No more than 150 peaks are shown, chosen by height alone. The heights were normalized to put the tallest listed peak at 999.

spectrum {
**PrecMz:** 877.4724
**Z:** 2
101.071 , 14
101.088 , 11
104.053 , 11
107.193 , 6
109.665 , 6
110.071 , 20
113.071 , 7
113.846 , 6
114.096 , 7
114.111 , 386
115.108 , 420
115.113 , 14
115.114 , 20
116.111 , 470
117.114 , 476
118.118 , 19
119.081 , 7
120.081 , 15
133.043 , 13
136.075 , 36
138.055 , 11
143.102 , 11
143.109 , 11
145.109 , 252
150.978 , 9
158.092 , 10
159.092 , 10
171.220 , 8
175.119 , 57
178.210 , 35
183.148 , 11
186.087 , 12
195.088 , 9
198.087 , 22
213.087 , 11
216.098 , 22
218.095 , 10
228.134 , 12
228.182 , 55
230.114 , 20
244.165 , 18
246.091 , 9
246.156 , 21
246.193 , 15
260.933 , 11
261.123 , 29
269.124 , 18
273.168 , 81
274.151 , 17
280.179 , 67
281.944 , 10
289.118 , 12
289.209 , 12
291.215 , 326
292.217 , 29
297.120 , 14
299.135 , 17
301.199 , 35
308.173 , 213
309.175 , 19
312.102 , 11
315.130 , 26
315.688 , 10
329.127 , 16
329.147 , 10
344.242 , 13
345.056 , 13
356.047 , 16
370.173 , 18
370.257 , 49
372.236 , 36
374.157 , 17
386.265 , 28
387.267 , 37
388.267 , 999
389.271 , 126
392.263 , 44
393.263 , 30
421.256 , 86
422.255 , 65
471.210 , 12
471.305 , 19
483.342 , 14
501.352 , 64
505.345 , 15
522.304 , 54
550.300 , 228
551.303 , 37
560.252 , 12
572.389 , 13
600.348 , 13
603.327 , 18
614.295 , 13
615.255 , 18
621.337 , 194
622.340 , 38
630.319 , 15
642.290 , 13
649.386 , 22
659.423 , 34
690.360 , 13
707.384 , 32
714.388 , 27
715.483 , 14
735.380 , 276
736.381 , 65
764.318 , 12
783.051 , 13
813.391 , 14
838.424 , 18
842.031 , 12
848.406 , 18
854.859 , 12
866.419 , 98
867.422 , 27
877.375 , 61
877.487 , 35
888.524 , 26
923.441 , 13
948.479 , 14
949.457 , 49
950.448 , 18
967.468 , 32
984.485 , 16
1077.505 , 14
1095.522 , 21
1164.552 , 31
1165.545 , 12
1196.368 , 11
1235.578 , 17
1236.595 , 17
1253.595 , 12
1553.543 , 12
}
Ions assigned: 291.215 [y1 +K(itraq4)]; 388.267 [y2 +P]; 501.352 [y3 +L]; 572.389 [y4 +A]; 659.423 [y5 +S]; 888.524 [y7 +TQ]; 308.173 [b1 +(itraq4)-Y]; 421.256 [b2 +L]; 550.300 [b3 +E]; 621.337 [b4 +A]; 735.380 [b5 +N]; 866.419 [b6 +M]; 967.468 [b7 +T]; 1095.522 [b8 +Q]; 1253.595 [b10 +SA]; 370.257 [y2-H2O]; 483.342 [y3-H2O]; 603.327 [b4-H2O]; 848.406 [b6-H2O]; 949.457 [b7-H2O]; 950.448 [b7-NH3]; 1164.552 [b9-H2O]; 1235.578 [b10-H2O]; 280.179 [a1]; 522.304 [a3]; 707.384 [a5]; 838.424 [a6]; 158.092 [internal AN-CO]; 186.087 [internal AN]; 198.087 [internal QS-H2O]; 216.098 [internal QS]; 218.095 [internal NM-CO]; 230.114 [internal TQ]; 246.091 [internal NM]; 297.120 [internal EAN-H2O]; 315.130 [internal EAN]; 101.071 [imm. Q]; 104.053 [imm. M]; 136.075 [imm. Y]; 145.109 [whole tag]; 114.111 [reporter]; 115.108 [reporter]; 115.113 [reporter]; 115.114 [reporter]; 116.111 [reporter]; 117.114 [reporter]; 118.118 [reporter iso1]; 292.217 [y1 iso1]; 309.175 [b1 iso1]; 389.271 [y2 iso1]; 551.303 [b3 iso1]; 622.340 [b4 iso1]; 736.381 [b5 iso1]; 867.422 [b6 iso1]; 1165.545 [b9-H2O iso1]
Call: (itraq4)-YLEANMTQSALPK(itraq4)
Confidence: 0.99
Lower-ranked matches: -
PTMs: an iTRAQ 4-plex tag on the N-terminus and an iTRAQ 4-plex tag on K13
Chemical formula: C72[13C]6H128N18[15N]2O23S
Theoretical neutral mass: 1752.9324 Da
Precursor mass error: -1.2 ppm
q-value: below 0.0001
Precursor neutral mass: 1752.930 Da
Order not shown by the fragments: none

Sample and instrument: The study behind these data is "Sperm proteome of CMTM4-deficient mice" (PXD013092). The analysed material came from Mus musculus. Conditions of this sample: material: sperm; itraq mix: Cmtm4 knockout and wild type. Cleavage enzyme: trypsin. Instrument = Q Exactive.